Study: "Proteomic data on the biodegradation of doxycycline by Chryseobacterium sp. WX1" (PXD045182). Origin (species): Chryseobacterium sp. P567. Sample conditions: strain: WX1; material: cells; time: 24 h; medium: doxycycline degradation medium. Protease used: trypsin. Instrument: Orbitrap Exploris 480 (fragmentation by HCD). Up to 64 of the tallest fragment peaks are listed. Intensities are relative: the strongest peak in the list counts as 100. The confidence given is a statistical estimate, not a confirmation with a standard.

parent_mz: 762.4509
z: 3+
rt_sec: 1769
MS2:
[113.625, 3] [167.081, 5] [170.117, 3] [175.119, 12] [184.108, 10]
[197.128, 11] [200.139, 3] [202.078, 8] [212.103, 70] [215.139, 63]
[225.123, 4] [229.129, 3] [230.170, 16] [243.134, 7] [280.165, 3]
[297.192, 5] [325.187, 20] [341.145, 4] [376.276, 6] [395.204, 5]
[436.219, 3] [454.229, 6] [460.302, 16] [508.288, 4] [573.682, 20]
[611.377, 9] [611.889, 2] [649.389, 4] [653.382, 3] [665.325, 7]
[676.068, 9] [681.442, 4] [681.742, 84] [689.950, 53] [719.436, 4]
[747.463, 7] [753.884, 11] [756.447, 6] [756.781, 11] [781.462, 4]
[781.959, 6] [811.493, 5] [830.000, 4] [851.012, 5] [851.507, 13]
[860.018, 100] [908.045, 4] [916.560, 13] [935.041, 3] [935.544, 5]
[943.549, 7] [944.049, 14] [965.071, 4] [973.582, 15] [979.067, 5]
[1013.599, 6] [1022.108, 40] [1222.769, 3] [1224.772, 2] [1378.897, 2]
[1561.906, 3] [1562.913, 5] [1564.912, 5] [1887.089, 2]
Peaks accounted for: {"y1 +R": 175.119, "y3 +GY": 395.204, "y4 +I": 508.288, "y8": 1378.897, "y8²⁺": 689.950, "y9²⁺ +D": 747.463, "y10²⁺ +Q": 811.493, "y11²⁺ +P": 860.018, "y12²⁺ +L": 916.560, "y13²⁺ +N": 973.582, "y13³⁺": 649.389, "y14²⁺ +P": 1022.108, "y14³⁺": 681.742, "y15³⁺ +L": 719.436, "b2 +EL": 243.134, "b4 +PN": 454.229, "y8-NH3²⁺": 681.442, "y11-H2O²⁺": 851.012, "y11-NH3²⁺": 851.507, "y12-NH3²⁺": 908.045, "y13-NH3²⁺": 965.071, "y14-NH3²⁺": 1013.599, "b2-H2O": 225.123, "b4-H2O": 436.219, "a2": 215.139, "prec-H2O³⁺": 756.447, "prec-NH3³⁺": 756.781, "internal PN-CO": 184.108, "internal PN": 212.103, "internal LPN": 325.187, "internal PQD": 341.145, "internal PNLPQD": 665.325, "tag ion": 230.170}
Best candidate: ELPNLPQDGK(tmt)K(tmt)VIGYR
Confidence in the match: 99%
Theoretical neutral mass: 2284.3309 Da
Mass error: -0.0 ppm
Share of listed intensity explained: 76%
Measured neutral mass: 2284.331 Da
Residues whose order the peaks leave open: G9-V12, G14-Y15